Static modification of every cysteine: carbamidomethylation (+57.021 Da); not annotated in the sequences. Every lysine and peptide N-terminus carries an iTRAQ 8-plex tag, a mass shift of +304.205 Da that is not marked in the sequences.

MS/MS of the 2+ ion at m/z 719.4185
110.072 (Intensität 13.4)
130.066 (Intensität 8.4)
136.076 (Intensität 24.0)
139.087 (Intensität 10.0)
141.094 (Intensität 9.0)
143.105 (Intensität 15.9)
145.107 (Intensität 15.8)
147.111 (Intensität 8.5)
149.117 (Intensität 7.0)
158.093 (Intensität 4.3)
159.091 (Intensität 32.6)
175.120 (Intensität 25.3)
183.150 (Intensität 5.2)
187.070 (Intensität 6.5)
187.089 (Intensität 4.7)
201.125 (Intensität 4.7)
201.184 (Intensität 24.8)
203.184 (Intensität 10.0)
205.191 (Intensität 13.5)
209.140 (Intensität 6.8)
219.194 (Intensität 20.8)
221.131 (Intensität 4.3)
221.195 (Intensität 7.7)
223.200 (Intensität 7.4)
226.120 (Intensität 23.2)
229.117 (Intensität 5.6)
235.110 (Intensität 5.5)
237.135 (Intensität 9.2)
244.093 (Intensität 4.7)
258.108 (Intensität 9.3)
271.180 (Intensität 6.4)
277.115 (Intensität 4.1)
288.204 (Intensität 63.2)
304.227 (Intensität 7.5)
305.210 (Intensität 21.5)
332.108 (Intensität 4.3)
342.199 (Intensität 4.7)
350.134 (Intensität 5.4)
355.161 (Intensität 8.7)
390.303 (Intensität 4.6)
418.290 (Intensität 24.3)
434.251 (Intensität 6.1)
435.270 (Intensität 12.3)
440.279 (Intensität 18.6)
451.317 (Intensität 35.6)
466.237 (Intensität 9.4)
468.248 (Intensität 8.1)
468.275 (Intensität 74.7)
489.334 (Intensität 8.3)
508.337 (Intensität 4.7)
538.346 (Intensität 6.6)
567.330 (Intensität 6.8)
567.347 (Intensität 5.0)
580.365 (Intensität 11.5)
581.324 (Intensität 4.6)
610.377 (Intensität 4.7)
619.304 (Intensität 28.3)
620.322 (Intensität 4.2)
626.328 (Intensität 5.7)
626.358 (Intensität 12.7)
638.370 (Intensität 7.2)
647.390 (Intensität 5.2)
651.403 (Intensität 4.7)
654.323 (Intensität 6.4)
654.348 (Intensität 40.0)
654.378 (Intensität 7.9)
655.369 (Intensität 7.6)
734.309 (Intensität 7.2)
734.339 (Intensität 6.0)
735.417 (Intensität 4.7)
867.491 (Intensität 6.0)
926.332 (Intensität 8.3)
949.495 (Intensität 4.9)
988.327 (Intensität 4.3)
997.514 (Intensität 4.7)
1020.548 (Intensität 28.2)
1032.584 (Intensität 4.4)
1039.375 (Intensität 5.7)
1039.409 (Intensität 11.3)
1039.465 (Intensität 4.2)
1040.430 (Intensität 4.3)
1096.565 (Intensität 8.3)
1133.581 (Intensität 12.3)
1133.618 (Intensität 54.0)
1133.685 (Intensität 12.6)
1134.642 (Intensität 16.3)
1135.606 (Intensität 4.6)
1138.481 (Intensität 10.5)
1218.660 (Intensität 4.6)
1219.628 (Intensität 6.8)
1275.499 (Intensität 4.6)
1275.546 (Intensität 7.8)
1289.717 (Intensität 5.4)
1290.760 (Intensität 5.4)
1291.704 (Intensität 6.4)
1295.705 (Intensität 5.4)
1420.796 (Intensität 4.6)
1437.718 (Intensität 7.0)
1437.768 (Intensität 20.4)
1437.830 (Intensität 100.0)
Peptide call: LAQLLEGYAR (0.90)
Modified residues: only the fixed ones
Theoretical neutral mass: 1436.8294 Da
Mass error: -4.8 ppm
Source protein: ubiquitinyl hydrolase 1 (USP19, A0ABI8ASV5)
Residues: 898-907
Explained peaks:
- Imm-Y, 136.08
- y1-NH3+, 158.09
- y1+, 175.12
- intact tag, 305.21
- a1+, 390.30
- b1+, 418.29
- y4+, 466.24
- b2+, 489.33
- y8+, 949.50
- y9+, 1020.55
- precursor+, 1437.83

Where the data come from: Organism(s): Felis catus. Conditions of this sample: time: 7 days post-infection. The peptides result from digestion with trypsin. MS used: TripleTOF 5600.